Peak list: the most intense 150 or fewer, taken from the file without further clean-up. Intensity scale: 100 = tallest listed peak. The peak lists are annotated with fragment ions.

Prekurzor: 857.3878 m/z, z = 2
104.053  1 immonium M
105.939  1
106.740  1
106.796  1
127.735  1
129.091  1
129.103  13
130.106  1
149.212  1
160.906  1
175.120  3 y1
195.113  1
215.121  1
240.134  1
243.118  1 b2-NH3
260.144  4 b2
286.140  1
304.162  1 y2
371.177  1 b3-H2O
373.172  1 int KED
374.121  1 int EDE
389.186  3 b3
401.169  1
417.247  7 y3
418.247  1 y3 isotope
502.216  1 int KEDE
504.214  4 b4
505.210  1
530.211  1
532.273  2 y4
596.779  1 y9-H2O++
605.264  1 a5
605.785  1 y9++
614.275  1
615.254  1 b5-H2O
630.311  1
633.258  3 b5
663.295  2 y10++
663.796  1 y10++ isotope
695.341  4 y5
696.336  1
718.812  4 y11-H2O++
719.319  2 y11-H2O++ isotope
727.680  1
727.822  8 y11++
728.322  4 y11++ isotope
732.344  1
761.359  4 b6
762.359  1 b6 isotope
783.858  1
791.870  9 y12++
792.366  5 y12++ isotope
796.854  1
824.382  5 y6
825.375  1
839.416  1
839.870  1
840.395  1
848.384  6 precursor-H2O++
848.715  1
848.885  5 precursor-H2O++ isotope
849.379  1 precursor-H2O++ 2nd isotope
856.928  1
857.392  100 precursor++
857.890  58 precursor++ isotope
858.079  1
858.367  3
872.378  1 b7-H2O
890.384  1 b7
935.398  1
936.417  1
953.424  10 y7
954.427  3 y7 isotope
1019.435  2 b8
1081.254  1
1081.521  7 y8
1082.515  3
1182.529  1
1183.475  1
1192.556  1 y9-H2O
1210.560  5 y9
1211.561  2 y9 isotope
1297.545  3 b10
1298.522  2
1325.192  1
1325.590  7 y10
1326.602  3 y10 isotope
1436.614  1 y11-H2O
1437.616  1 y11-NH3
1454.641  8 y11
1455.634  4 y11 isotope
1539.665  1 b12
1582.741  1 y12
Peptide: MKEDEKEEYDLER
Match confidence: 0.75
Other possibilities: none

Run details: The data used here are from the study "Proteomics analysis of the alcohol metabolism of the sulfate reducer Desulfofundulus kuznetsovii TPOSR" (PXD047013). Sample species: Desulfofundulus sp. TPOSR. Recorded for this sample: strain: TPOSR (DSM 110707); genome: GCF_011393055.1; material: cells; treatment: lactate (20 mM) as electron donor; time: mid-exponential phase. For digestion, trypsin was used. Instrument: Orbitrap Exploris 480; fragmentation: HCD.